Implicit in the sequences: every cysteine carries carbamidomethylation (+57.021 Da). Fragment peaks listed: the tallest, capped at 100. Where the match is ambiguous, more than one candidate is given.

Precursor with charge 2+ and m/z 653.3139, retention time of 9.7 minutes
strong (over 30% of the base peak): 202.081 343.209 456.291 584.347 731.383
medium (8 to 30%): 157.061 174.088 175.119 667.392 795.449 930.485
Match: NSSSAQM(ox)GALPAR
Confidence in the match: 99%
Modified residues: oxidation on M7
Chemical formula: C51H88N18O20S
Calculated mass: 1304.6143 Da
Intensity explained: 93%
Cleavages seen: 7 of 12
From protein: Lipoprotein (MXAN_3102, Q1D7R8)
Location: 311-323
Order not shown by the fragments: N1-S2, A5-Q6, G8-A9, P11-A12
Peak assignments: a2 at 174.09, y1 at 175.12, b2 at 202.08, y3 at 343.21, y4 at 456.29, y6 at 584.35, y7 at 731.38, y8-CH4SO at 795.45, y9 at 930.49

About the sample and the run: The sample was sourced from Myxococcus xanthus DK 1622. Conditions of this sample: strain: DK1622 derivative. The digest was prepared with trypsin. Note that the instrument was Q Exactive.